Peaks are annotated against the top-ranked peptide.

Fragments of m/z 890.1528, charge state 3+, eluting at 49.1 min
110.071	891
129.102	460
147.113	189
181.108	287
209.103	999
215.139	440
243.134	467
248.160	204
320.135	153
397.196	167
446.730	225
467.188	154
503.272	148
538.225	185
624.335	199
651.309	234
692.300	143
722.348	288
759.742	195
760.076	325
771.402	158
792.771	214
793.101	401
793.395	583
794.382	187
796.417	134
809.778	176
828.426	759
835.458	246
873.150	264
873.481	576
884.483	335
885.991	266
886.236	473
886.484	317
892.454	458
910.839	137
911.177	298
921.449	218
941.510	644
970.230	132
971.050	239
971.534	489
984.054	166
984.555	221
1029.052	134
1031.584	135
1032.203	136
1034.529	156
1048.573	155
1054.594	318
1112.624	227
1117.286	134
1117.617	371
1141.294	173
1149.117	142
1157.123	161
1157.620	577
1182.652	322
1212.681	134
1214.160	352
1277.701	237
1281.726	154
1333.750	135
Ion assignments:
147.113 y1 +K
692.300 y7
921.449 y9 +TK
1034.529 y10 +L
971.050 y18^2
1157.123 y22^2
243.134 b2 +EL
129.102 y1-18
215.139 a2
884.483 precursor-17^3
First choice: ELLSGLDPERALVLQLTKDMANGGK
Certainty: 90%
Formula: C115H198N32O38S | Calculated monoisotopic mass: 2667.4266 Da | From protein: Alpha-N-acetylglucosaminidase (Amuc_1220, B2URG0) | Location: 350-374 | Protein's organism: Akkermansia muciniphila | Order not fixed by the main ion series: E1-L2, S4-D7, P8-Q15, T17-K18, D19-G24
Further peaks fit a co-eluting peptide: HAEEALAAVLESIKEGVKESGKVQIIGFGTFATK [z=4] - b2 209.103, y2 248.160, b4 467.188, b5 538.225, y6 624.335, b6 651.309, b7 722.348, y7 771.402, y8 828.426, b9 892.454, y9 941.510, y10 1054.594, y11 1182.652, y12 1281.726

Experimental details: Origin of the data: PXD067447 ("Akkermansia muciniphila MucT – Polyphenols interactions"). In terms of species, the sample is from Akkermansia muciniphila ATCC BAA-835. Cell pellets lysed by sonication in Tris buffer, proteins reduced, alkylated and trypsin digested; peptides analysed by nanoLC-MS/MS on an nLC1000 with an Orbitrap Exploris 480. The sample: strain: MucT (ATCC BAA-835); material: cells; medium: basal medium; treatment: vehicle control; time: 12 h. For digestion, trypsin was used. Acquisition details: instrument Orbitrap Exploris 480, fragmentation HCD.